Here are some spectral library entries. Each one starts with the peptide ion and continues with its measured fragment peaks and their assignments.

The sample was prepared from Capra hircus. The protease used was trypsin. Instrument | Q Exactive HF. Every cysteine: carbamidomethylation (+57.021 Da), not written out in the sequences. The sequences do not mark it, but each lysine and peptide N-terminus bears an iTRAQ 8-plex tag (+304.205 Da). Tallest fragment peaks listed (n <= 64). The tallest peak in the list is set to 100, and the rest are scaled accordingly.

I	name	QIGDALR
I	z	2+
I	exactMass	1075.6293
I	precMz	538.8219
| MZ | rel_int | Annotation |
| :--- | :--- | :--- |
| 110.0712 | 12 |  |
| 112.0867 | 12 | imm(R-17) |
| 122.0635 | 5 |  |
| 139.0865 | 8 |  |
| 141.0915 | 10 |  |
| 145.1007 | 12 |  |
| 147.1089 | 16 |  |
| 149.1165 | 5 |  |
| 153.1073 | 7 |  |
| 156.1131 | 6 |  |
| 157.0960 | 5 |  |
| 157.1335 | 9 | AL-28 internal |
| 158.0924 | 22 | y1-17 |
| 159.1039 | 10 |  |
| 163.1114 | 12 |  |
| 165.1175 | 5 |  |
| 175.1189 | 100 | y1 |
| 185.1288 | 5 | AL internal |
| 197.1289 | 7 |  |
| 201.1821 | 26 |  |
| 203.1834 | 19 |  |
| 205.1902 | 12 |  |
| 219.1922 | 11 |  |
| 221.1941 | 8 |  |
| 223.2004 | 5 |  |
| 244.0934 | 9 | GDA internal |
| 271.1765 | 13 | y2-17 |
| 283.1473 | 5 |  |
| 286.1394 | 7 | IGD internal |
| 288.2028 | 5 | y2 |
| 304.2245 | 5 |  |
| 305.2079 | 9 |  |
| 317.1928 | 11 |  |
| 324.2008 | 5 |  |
| 342.2125 | 7 | y3-17 |
| 357.1768 | 7 | IGDA internal |
| 359.2404 | 85 | y3 |
| 388.2310 | 7 |  |
| 396.1857 | 5 |  |
| 397.1714 | 12 |  |
| 405.2738 | 8 | a1 |
| 419.2547 | 7 |  |
| 433.2670 | 52 | b1 |
| 457.2459 | 6 | y4-17 |
| 474.2661 | 7 | y4 |
| 531.2882 | 32 | y5 |
| 541.2702 | 5 |  |
| 546.3517 | 7 | b2 |
| 644.3720 | 29 | y6 |
| 654.3572 | 18 |  |
| 701.3702 | 6 | b4-17 |
| 718.3997 | 36 | b4 |
| 754.4196 | 18 |  |
| 755.4050 | 26 |  |
| 772.4313 | 81 |  |
| 789.4363 | 15 | b5 |
| 856.4402 | 5 |  |
| 858.4466 | 8 |  |
| 912.5134 | 8 |  |
| 916.5199 | 8 |  |
| 928.5208 | 12 |  |
| 930.5292 | 22 |  |
| 934.5351 | 26 |  |
| 936.5402 | 12 |  |
ID confidence: good, 95%

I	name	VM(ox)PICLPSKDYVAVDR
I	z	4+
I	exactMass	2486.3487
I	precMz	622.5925
| MZ | rel_int | Annotation |
| :--- | :--- | :--- |
| 110.0714 | 10 |  |
| 133.0430 | 11 | imm(C(cam)) |
| 136.0760 | 9 | imm(Y) |
| 139.0868 | 20 |  |
| 149.1165 | 20 |  |
| 153.1070 | 16 |  |
| 157.0974 | 10 |  |
| 175.1191 | 32 | y1 |
| 183.1494 | 74 | PI-28 internal |
| 201.1827 | 5 |  |
| 202.6414 | 6 |  |
| 203.1830 | 4 |  |
| 205.1907 | 32 |  |
| 211.1449 | 7 | PI internal |
| 219.1928 | 5 |  |
| 223.2011 | 19 |  |
| 227.1036 | 4 |  |
| 227.4220 | 4 |  |
| 244.1601 | 5 |  |
| 245.0960 | 4 | M(ox)P internal |
| 246.1275 | 22 | IC-28 internal |
| 249.0894 | 3 |  |
| 265.1200 | 4 |  |
| 274.1219 | 4 | IC internal |
| 276.1591 | 38 |  |
| 280.1677 | 8 | y5(2+) |
| 290.1482 | 3 | y2 |
| 304.2237 | 3 |  |
| 305.2072 | 19 |  |
| 323.2198 | 5 |  |
| 335.2315 | 10 |  |
| 362.2294 | 4 |  |
| 366.7102 | 3 |  |
| 367.2302 | 11 |  |
| 371.1763 | 9 | PIC internal |
| 376.2820 | 7 | a1 |
| 377.1829 | 5 |  |
| 403.2726 | 7 |  |
| 404.2754 | 100 | b1 |
| 451.3167 | 4 |  |
| 460.2491 | 12 | y4 |
| 463.2807 | 5 |  |
| 487.3116 | 19 |  |
| 491.2741 | 22 |  |
| 510.2218 | 4 |  |
| 550.3080 | 4 |  |
| 551.3109 | 82 | b2 |
| 559.3221 | 9 | y5 |
| 594.3179 | 6 |  |
| 635.3578 | 4 | y8(2+) |
| 678.8710 | 7 | y9(2+) |
| 722.3852 | 23 | y6 |
| 727.3978 | 32 | y10(2+) |
| 732.4103 | 5 |  |
| 761.4507 | 3 | b4 |
| 783.9384 | 4 | y11(2+) |
| 817.9164 | 3 |  |
| 837.4130 | 13 | y7 |
| 863.9628 | 7 | y12(2+) |
| 1149.5833 | 10 |  |
| 1231.5961 | 7 |  |
| 1305.6831 | 5 |  |
| 1422.7246 | 7 |  |
| 1453.8032 | 8 | y10 |
ID confidence: firm, 99%